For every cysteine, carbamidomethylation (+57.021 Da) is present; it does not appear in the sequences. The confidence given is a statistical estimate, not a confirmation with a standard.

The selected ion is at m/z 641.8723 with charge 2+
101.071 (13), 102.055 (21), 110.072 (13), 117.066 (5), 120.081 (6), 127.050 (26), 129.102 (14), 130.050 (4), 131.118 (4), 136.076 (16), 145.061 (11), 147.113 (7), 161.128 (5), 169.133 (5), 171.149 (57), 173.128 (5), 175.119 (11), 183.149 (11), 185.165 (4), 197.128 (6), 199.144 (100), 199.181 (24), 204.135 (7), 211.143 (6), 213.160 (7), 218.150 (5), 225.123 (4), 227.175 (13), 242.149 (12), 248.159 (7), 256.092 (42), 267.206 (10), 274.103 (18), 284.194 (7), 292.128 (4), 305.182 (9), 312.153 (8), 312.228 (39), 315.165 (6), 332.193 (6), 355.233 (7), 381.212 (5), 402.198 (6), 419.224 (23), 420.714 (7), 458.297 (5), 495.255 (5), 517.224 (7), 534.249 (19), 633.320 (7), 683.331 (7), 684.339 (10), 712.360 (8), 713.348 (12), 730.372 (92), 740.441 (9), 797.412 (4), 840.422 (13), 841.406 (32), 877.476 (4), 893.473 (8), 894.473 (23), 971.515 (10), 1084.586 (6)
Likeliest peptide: no peptide assigned
Observed mass: 1281.730 Da

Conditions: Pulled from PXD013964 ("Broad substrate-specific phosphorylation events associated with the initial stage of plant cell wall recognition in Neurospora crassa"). The sample material stems from Neurospora crassa. The sample: strain: FGSC 2489; genotype: wild type; medium: Vogel's salts, pre-grown on 2% sucrose; treatment: glucomannodextrins; dose: 2 mM; time: 2 minute. The enzyme used for digestion was trypsin. Analysis was carried out on Q Exactive.